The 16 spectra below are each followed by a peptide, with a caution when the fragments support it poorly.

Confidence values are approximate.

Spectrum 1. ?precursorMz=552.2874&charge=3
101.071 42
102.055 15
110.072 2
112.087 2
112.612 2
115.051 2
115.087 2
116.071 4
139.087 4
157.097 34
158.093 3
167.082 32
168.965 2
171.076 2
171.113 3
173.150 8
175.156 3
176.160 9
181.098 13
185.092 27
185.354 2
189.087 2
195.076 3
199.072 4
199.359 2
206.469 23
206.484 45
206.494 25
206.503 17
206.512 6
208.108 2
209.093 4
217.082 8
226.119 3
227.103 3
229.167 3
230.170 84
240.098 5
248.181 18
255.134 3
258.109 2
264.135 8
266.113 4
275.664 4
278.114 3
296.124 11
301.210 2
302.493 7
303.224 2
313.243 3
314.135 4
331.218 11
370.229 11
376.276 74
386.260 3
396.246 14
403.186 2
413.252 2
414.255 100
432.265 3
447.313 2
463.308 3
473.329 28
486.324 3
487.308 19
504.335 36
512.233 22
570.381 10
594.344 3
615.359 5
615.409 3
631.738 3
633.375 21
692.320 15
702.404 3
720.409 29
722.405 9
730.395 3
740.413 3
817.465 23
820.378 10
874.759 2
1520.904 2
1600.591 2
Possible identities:
- [+229.1629]-TT[+79.9663]PTQPSEQK[+229.1629] | 95%
Theoretical neutral mass: 1653.8381 Da; Cleavages seen: 7 of 9; Protein: SR-related and CTD-associated factor 4 (SCAF4, O95104); Residues whose order the peaks leave open: P3-Q5
Assigned peaks:
mz,ion
101.071,imm Q
102.055,imm E
230.170,cleaved tag
296.124,internal PSE-H2O
303.224,a1
314.135,internal PSE
331.218,b1
376.276,y1
414.255,b2-H3PO4
486.324,y2-H2O
487.308,y2-NH3
504.335,y2
512.233,b2
615.359,y3-H2O
633.375,y3
692.320,b4-H2O
702.404,y4-H2O
720.409,y4
740.413,b5-H3PO4
817.465,y5
820.378,b5-H2O

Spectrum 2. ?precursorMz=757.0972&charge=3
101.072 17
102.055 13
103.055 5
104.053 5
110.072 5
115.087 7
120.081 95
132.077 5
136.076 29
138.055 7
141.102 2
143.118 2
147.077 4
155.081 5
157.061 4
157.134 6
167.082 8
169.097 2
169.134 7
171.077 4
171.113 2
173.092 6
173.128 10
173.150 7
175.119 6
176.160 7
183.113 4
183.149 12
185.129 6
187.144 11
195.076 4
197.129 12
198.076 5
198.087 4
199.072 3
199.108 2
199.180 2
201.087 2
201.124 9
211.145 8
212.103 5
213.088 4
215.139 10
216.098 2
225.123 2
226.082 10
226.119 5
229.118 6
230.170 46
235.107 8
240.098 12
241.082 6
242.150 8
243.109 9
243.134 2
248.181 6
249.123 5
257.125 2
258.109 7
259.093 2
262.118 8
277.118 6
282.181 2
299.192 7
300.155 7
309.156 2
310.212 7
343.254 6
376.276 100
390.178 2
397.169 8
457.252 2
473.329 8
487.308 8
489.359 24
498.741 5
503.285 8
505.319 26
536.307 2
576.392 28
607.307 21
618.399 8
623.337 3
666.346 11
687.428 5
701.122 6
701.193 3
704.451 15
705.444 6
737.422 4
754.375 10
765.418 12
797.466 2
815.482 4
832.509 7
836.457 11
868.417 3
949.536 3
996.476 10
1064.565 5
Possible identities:
- [+229.1629]-S[+79.9663]PLFNQILTLQQSIK[+229.1629] via the M+1 peak | 99%
Theoretical neutral mass: 2267.2696 Da; Cleavages seen: 10 of 14; Protein: InaD-like protein (PATJ, Q8NI35); Residues whose order the peaks leave open: P2-L3, I7-L10
Assigned peaks:
mz,ion
101.072,imm Q
120.081,imm F
230.170,cleaved tag
376.276,y1
390.178,internal FNQ
397.169,b1
489.359,y2
576.392,y3
607.307,b3
687.428,y4-NH3
704.451,y4
705.444,y4 M+1
754.375,b4
815.482,y5-NH3
832.509,y5
868.417,b5
996.476,b6

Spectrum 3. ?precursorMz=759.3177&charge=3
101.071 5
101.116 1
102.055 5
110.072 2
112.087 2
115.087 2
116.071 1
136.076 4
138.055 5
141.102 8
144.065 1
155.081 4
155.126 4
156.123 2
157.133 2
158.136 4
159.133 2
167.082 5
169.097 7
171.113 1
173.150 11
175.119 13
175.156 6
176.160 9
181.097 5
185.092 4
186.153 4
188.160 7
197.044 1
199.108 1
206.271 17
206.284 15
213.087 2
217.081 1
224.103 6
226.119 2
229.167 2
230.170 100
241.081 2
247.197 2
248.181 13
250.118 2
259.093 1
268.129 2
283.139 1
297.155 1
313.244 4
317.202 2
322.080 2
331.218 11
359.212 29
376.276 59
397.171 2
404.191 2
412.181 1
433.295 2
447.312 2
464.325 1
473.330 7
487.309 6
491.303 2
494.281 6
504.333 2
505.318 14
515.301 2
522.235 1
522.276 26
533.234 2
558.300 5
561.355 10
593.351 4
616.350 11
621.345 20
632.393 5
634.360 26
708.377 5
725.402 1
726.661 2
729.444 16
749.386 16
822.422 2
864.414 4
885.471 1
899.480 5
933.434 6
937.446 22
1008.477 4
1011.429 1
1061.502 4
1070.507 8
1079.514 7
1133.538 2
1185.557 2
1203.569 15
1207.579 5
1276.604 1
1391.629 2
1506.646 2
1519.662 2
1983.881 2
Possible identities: unknown

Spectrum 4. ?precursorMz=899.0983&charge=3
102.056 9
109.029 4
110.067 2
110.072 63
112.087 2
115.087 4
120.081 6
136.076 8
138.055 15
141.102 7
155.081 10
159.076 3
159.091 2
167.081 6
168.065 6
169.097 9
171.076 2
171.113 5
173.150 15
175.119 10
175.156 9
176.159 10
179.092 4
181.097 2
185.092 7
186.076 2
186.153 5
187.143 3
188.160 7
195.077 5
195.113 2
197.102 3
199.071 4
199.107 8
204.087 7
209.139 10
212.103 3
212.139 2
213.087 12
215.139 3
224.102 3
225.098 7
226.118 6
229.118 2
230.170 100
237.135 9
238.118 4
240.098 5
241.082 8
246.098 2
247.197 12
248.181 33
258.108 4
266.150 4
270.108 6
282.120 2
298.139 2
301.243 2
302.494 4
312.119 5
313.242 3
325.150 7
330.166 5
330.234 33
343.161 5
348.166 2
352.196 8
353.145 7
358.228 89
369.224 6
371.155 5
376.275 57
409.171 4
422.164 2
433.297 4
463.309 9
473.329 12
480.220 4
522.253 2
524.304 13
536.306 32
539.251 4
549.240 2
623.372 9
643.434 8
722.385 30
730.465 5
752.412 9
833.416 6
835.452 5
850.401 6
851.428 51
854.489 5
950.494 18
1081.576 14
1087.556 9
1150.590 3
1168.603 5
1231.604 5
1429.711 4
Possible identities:
- [+229.1629]-QPS[+79.9663]VETLDSPTGSHVEWC[+57.0215]K[+229.1629] | 99%
Theoretical neutral mass: 2694.2766 Da; Cleavages seen: 9 of 18; Protein: Phosphatidylinositol-3-phosphate phosphatase MTMR1 (MTMR1, Q13613); Residues whose order the peaks leave open: P2-S9, P10-T11, G12-S13
Assigned peaks:
mz,ion
102.056,imm E
110.072,imm H
159.076,internal TG
159.091,imm W
167.081,internal SP-H2O
171.113,internal PT-CO
181.097,internal PT-H2O
185.092,internal SP
187.143,internal TL-CO
197.102,internal SH-CO
199.107,internal PT
209.139,internal HV-CO
215.139,internal TL
225.098,internal SH
229.118,internal VE
230.170,cleaved tag
237.135,internal HV
282.120,internal GSH
330.166,internal VET
330.234,a1
343.161,internal SPTG
358.228,b1
376.275,y1
480.220,internal PTGSH
524.304,b3-H3PO4
536.306,y2
623.372,b4-H3PO4
722.385,y3
752.412,b5-H3PO4
833.416,y4-H2O
851.428,y4
950.494,y5
1081.576,b8-H3PO4
1087.556,y6
1168.603,b9-H3PO4
1231.604,y8
1429.711,y10

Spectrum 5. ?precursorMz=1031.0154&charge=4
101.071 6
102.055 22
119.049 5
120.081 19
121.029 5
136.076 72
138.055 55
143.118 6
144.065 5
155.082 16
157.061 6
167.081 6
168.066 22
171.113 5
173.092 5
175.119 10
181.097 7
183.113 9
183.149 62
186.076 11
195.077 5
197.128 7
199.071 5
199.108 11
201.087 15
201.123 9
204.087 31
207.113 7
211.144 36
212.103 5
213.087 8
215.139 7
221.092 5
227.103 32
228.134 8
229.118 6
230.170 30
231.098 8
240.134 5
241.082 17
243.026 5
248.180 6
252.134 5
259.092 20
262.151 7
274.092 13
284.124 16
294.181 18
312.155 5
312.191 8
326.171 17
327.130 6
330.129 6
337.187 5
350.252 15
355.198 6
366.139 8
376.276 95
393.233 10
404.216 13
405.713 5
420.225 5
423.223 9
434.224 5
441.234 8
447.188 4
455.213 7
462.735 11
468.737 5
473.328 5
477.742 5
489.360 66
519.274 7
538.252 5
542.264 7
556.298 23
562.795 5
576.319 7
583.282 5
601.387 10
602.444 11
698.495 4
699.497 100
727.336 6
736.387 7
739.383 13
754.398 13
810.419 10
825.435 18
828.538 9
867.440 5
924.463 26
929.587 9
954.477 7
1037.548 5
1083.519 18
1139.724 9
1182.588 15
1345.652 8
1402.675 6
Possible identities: unidentified

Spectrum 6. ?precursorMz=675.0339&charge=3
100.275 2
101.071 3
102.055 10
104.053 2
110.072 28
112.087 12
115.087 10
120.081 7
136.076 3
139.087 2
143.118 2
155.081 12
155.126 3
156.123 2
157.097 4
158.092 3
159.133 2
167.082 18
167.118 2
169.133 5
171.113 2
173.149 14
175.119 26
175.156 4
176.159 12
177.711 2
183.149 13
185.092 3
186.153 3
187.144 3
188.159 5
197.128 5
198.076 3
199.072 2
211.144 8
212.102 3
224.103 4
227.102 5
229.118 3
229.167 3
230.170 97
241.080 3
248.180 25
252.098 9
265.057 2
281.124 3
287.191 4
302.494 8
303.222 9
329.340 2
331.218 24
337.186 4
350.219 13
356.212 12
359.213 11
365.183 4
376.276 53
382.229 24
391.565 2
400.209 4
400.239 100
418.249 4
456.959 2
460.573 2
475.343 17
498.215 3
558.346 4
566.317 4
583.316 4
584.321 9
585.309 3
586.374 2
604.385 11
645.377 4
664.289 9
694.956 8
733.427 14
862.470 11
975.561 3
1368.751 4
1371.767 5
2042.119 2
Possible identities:
- [+229.1629]-TS[+79.9663]PSPIRIEEEVK[+229.1629] | 70%
- [+229.1629]-TSPS[+79.9663]PIRIEEEVK[+229.1629] | 30%
Protein: Histone acetyltransferase KAT6B (KAT6B, Q8WYB5)
Assigned peaks (best match):
mz,ion
102.055,imm E
112.087,imm R-NH3
230.170,cleaved tag
303.222,a1
331.218,b1
376.276,y1
400.239,b2-H3PO4
475.343,y2
498.215,b2
584.321,b4-H3PO4
586.374,y3-H2O
604.385,y3
664.289,b4-H2O
733.427,y4
862.470,y5
975.561,y6

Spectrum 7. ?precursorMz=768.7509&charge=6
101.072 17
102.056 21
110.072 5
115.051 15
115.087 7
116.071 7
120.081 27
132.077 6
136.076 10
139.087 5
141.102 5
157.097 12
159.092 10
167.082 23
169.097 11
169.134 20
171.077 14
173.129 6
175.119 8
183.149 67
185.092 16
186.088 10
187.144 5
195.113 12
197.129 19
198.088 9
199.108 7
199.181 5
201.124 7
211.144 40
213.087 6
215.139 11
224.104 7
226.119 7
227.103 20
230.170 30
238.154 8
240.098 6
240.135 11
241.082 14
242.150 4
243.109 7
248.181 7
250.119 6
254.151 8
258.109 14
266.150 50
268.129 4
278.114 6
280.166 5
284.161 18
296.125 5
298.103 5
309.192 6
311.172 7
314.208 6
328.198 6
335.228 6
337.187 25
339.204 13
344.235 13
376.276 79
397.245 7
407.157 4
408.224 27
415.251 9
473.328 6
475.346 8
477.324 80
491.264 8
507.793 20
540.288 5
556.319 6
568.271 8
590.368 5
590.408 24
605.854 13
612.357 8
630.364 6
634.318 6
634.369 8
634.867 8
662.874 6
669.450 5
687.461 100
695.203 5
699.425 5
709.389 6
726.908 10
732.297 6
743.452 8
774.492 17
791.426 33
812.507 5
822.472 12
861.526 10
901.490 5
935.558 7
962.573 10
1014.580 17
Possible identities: no reliable match

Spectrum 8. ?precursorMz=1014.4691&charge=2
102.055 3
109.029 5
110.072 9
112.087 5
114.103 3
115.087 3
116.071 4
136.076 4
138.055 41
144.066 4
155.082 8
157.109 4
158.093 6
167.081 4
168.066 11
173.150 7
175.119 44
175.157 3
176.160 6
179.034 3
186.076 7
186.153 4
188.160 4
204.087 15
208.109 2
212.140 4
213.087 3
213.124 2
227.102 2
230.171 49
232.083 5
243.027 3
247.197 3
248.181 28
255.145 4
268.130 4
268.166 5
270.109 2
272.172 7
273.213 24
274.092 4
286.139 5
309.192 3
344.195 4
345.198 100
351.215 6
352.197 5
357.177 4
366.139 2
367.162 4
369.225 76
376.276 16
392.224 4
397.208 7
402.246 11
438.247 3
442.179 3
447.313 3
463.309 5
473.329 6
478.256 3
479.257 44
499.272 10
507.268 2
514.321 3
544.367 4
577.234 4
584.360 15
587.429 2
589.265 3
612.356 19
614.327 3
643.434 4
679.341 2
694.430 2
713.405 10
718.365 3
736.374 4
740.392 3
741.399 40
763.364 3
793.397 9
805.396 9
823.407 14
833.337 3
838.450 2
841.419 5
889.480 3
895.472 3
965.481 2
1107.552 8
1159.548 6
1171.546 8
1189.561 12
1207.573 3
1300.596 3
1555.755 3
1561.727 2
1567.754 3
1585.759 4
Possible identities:
- [+229.1629]-DPGLEPGPDSPGGSS[+79.9663]PPR | 85%
- [+229.1629]-DPGLEPGPDS[+79.9663]PGGSSPPR | 10%
Theoretical neutral mass: 2026.9200 Da; Cleavages seen: 10 of 17; Protein: Piezo-type mechanosensitive ion channel component 1 (PIEZO1, Q92508); Residues whose order the peaks leave open: P2-G3, P8-D9, S10-S15
Assigned peaks (best match):
mz,ion
102.055,imm E
112.087,imm R-NH3
155.082,internal PG
157.109,y1-H2O
158.093,y1-NH3
175.119,y1
213.087,internal PD
227.102,internal EP
230.171,cleaved tag
255.145,y2-NH3
268.166,internal PGL
270.109,internal GPD
272.172,y2
345.198,b1
351.215,y3-H2O
352.197,y3-NH3
367.162,internal PGPD
369.225,y3
397.208,internal PGLE
438.247,y4-H3PO4
499.272,b3
584.360,a4
612.356,b4
713.405,a5
736.374,y8-H3PO4
741.399,b5
823.407,y9-H3PO4
838.450,b6
895.472,b7
965.481,precursor-H3PO4++
1107.552,b9
1189.561,y13-H3PO4
1561.727,b15-H3PO4
1585.759,y17-H3PO4

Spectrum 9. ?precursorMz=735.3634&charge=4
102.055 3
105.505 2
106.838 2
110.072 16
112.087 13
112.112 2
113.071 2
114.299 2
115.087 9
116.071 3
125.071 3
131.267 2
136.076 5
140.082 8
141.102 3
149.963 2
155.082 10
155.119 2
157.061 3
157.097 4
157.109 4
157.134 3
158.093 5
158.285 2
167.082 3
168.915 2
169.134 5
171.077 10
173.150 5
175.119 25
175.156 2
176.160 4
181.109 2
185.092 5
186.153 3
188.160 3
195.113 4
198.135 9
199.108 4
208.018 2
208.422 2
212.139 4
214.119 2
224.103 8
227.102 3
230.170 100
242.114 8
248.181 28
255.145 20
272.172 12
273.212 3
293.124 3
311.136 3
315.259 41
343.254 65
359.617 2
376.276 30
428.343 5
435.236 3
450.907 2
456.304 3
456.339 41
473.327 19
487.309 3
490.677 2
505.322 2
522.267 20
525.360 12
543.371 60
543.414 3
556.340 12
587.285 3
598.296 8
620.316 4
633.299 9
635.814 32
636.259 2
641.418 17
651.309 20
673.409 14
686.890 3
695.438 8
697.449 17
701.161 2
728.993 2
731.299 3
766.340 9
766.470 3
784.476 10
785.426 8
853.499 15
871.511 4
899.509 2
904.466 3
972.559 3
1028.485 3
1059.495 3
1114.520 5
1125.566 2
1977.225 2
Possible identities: not identified

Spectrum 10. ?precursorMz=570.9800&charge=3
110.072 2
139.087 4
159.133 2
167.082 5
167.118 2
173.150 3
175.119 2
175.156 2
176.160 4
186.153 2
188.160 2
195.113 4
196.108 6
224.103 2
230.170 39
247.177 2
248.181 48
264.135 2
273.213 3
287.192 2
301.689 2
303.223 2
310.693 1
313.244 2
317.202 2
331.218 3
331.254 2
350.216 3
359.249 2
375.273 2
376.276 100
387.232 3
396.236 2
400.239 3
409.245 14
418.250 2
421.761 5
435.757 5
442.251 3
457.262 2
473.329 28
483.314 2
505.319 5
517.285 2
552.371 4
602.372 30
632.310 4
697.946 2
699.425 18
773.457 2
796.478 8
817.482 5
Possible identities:
- [+229.1629]-S[+79.9663]K[+229.1629]EEPEPK[+229.1629] | 99%
Theoretical neutral mass: 1709.9210 Da; Cleavages seen: 4 of 7; Residues whose order the peaks leave open: S1-E4
Assigned peaks:
mz,ion
230.170,cleaved tag
301.689,y3++
350.216,y4++
359.249,y1-NH3
376.276,y1
473.329,y2
602.372,y3
699.425,y4

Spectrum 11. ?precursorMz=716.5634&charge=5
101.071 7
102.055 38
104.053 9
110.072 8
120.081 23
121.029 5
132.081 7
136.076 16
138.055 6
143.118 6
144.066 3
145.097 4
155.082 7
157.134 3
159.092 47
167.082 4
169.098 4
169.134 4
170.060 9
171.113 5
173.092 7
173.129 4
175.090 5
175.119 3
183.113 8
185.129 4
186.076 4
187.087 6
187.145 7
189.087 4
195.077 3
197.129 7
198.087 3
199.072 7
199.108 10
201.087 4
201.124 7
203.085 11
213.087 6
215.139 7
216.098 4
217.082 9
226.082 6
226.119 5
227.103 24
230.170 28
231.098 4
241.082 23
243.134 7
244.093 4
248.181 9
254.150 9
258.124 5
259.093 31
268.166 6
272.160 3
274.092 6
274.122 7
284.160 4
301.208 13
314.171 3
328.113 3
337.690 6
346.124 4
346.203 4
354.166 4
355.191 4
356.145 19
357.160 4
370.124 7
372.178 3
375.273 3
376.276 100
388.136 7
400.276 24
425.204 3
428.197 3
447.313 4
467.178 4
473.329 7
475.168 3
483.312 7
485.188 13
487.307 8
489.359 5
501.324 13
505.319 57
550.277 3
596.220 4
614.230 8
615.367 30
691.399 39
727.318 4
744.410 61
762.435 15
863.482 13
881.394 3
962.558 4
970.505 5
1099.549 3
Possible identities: no confident match

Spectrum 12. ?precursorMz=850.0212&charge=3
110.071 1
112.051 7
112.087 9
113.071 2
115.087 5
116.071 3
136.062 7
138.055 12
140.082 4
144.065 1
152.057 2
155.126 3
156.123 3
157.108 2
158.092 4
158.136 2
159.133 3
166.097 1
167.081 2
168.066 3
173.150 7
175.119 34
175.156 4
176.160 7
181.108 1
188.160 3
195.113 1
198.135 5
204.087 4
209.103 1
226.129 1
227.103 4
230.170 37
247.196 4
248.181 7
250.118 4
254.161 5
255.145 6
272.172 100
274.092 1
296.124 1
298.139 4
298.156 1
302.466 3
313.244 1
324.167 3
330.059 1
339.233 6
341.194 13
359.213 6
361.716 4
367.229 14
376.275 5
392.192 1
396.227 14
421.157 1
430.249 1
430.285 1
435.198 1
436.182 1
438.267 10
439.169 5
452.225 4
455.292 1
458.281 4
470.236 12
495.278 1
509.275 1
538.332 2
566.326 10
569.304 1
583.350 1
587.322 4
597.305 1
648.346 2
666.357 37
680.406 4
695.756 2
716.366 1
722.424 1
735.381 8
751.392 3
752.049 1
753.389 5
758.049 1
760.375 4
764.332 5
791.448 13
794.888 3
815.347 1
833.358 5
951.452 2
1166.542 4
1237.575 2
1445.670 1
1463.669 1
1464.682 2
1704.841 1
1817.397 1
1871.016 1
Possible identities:
- [+229.1629]-HAQRS[+79.9663]PEASQTDS[+79.9663]PVES[+79.9663]PR | 90%
Theoretical neutral mass: 2547.0396 Da; Cleavages seen: 8 of 18; Protein: Tight junction protein ZO-3 (TJP3, O95049); Residues whose order the peaks leave open: S5-S13, P14-E16
Assigned peaks:
mz,ion
110.071,imm H
112.087,imm R-NH3
157.108,y1-H2O
158.092,y1-NH3
175.119,y1
227.103,internal PE
230.170,cleaved tag
254.161,y2-H2O
255.145,y2-NH3
272.172,y2
298.139,internal PEA
339.233,a1
341.194,y3-H3PO4
361.716,b4++
367.229,b1
396.227,b5-H3PO4++
421.157,y3-H2O
438.267,b2
439.169,y3
470.236,y4-H3PO4
509.275,b7-H3PO4++
538.332,a3
566.326,b3
569.304,y5-H3PO4
666.357,y6-H3PO4
722.424,b4
760.375,b12-H3PO4++
764.332,y6
791.448,b5-H3PO4
833.358,y7-H3PO4

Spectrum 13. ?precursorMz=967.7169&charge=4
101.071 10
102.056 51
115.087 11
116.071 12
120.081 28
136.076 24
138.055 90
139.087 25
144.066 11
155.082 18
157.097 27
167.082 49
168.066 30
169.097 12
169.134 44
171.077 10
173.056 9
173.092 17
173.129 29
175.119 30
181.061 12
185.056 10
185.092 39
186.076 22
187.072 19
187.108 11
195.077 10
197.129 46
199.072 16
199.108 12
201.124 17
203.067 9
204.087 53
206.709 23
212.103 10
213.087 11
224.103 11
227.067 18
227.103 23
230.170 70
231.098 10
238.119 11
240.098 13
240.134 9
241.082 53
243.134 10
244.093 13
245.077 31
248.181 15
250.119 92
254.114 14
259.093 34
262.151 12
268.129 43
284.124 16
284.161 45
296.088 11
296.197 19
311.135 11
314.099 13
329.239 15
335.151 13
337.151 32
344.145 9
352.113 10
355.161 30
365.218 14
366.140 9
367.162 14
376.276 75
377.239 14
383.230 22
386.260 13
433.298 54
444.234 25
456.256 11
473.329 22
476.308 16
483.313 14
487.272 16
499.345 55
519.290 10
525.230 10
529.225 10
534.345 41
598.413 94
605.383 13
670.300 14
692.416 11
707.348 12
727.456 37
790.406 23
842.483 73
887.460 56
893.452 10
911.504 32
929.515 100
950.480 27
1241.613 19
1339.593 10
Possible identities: not identified

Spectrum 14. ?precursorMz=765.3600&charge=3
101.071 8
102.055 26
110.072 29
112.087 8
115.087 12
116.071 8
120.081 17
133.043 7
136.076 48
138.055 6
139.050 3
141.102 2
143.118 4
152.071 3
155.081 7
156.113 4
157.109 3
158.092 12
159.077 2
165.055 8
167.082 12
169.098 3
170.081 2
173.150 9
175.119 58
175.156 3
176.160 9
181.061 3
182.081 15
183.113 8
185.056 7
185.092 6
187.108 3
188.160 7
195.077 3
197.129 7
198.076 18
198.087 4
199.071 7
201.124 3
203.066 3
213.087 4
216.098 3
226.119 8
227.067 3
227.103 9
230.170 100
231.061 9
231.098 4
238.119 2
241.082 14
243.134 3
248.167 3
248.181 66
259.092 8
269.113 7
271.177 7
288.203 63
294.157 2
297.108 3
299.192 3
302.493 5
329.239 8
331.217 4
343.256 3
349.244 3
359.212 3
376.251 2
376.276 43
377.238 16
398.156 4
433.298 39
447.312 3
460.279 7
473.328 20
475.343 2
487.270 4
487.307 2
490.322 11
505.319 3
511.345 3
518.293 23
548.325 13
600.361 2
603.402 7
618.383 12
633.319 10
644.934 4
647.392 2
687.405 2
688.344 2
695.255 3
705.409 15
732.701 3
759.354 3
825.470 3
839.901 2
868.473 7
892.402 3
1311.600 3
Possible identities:
- [+229.1629]-FLQSYPGRGS[+79.9663]GSDDTELR | 80%
- [+229.1629]-FLQSYPGRGSGS[+79.9663]DDTELR | 20%
Protein: Protein CASP (CUX1, Q13948)
Assigned peaks (best match):
mz,ion
101.071,imm Q
102.055,imm E
112.087,imm R-NH3
120.081,imm F
136.076,imm Y
157.109,y1-H2O
158.092,y1-NH3
175.119,y1
230.170,cleaved tag
271.177,y2-NH3
288.203,y2
349.244,a1
377.238,b1
490.322,b2
518.293,y4
618.383,b3
633.319,y5
687.405,b4-H2O
705.409,b4
732.701,precursor-H3PO4+++
759.354,precursor-H2O+++
839.901,b14-H3PO4++
868.473,b5
892.402,y8

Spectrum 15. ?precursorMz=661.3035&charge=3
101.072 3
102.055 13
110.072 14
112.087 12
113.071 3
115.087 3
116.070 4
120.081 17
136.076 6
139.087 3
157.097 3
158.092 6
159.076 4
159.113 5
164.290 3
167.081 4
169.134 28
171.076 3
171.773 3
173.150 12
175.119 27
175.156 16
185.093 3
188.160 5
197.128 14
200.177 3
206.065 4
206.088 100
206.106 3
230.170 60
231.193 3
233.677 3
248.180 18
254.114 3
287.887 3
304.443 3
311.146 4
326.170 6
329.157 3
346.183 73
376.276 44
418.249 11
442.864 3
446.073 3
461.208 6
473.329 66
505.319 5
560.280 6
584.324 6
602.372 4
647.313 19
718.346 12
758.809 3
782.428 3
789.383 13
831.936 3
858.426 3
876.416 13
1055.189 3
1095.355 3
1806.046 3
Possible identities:
- [+229.1629]-SRTAS[+79.9663]LT[+79.9663]SAASVDGNR | 30%
- [+229.1629]-S[+79.9663]RTAS[+79.9663]LTSAASVDGNR | 25%
- [+229.1629]-SRT[+79.9663]AS[+79.9663]LTSAASVDGNR | 15%
- [+229.1629]-S[+79.9663]RTASLT[+79.9663]SAASVDGNR | 10%
Assigned peaks (best match):
mz,ion
112.087,imm R-NH3
158.092,y1-NH3
175.119,y1
230.170,cleaved tag
329.157,y3-NH3
346.183,y3
461.208,y4
560.280,y5
647.313,y6
718.346,y7
789.383,y8
876.416,y9

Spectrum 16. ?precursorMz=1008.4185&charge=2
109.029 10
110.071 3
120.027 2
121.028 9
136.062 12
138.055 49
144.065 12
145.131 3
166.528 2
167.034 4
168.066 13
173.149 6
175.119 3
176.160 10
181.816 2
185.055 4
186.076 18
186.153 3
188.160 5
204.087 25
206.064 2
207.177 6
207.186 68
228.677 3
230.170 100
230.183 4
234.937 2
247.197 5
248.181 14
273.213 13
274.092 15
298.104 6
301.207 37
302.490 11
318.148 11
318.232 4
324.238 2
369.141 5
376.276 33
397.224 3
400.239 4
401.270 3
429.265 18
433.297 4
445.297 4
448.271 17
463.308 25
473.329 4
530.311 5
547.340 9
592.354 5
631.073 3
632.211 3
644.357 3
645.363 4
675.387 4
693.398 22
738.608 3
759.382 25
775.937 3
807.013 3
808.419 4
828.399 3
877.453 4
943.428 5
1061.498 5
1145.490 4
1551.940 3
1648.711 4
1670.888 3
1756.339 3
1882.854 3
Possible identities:
- [+229.1629]-AQTNDS[+79.9663]DS[+79.9663]DTESK[+229.1629] | 98%
Theoretical neutral mass: 2014.8175 Da; Cleavages seen: 10 of 12; Protein: Chromodomain-helicase-DNA-binding protein 2 (CHD2, O14647); Residues whose order the peaks leave open: S6-S8
Assigned peaks:
mz,ion
230.170,cleaved tag
273.213,a1
301.207,b1
376.276,y1
401.270,a2
429.265,b2
445.297,y2-H2O
463.308,y2
530.311,b3
592.354,y3
644.357,b4
675.387,y4-H2O
693.398,y4
759.382,b5
808.419,y5
828.399,b6-H3PO4
877.453,y6-H3PO4
943.428,b7-H3PO4

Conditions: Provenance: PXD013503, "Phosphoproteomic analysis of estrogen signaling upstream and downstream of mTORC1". The origin of the sample is Homo sapiens. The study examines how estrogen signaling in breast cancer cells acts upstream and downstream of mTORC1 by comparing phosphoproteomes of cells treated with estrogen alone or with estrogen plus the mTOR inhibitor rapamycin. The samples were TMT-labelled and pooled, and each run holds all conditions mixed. Instrument = Q Exactive.